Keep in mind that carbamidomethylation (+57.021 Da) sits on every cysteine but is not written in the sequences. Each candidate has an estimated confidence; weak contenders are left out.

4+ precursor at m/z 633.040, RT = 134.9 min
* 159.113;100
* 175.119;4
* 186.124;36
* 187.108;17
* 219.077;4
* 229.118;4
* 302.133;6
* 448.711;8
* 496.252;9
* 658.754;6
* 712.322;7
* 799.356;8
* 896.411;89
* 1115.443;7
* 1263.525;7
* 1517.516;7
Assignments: y1 +R (175.119); y4 +AYS (496.252); y6 +TD (712.322); y7 +S (799.356); y8 +P (896.411); y8 2+ (448.711); b2 +SV (187.108); b3 +D (302.133); a2 (159.113); int GK (186.124)
Matches:
#1 SVDMDFRYDTAFGKPSTDAYSR [90%]
Modified residues: none; Elemental formula: C110H161N29O38S; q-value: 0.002

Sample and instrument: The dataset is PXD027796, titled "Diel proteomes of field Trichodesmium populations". Sample details: organism: Trichodesmium; material: colonies of mixed morphology; setting: open ocean surface, subtropical Atlantic; extract: SDS protein extract, tryptic digest. The digesting enzyme was trypsin. Instrument for these spectra: Q Exactive HF.